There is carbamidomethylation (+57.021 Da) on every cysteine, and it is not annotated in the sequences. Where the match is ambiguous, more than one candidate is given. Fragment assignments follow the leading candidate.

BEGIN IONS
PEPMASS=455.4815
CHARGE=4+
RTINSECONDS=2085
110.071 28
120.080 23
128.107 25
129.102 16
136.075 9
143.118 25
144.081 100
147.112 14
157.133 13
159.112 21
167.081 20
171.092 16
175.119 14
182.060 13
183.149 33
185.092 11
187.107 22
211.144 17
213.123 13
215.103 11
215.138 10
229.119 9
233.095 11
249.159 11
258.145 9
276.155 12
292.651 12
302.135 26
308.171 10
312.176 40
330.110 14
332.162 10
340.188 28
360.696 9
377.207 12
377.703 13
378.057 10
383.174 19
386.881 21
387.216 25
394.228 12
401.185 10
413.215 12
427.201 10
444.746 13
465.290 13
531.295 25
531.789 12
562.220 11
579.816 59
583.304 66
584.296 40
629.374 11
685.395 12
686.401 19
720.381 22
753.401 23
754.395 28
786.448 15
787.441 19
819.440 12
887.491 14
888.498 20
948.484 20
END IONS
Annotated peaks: y1 +K 147.112; y2 +E 276.155; y3 +H 413.215; y6 +HGL 720.381; y6(2+) 360.696; y7 +V 819.440; y8 +E 948.484; y9(2+) +L 531.295; y10(2+) +P 579.816; y10(3+) 386.881; b5 562.220; y1-H2O 129.102; y2-H2O 258.145; b3-H2O 330.110; a2 233.095; int SVD 302.135; int HGL 308.171; int PLE 340.188; Imm-H 110.071; y10(3+)+i 387.216
Match: EMSVDVPLEVHGLHEK, confident, 99%
Elemental formula: C79H127N21O26S
Theoretical neutral mass: 1817.8982 Da
Precursor mass error: -0.7 ppm
Matched intensity: 31%
Bonds covered: 9 of 15
Observed mass: 1817.897 Da
Residues the ladder does not order: E1-D5, H11-L13

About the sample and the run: MS2 fragmentation method: HCD. Sample: chemically synthesised peptides.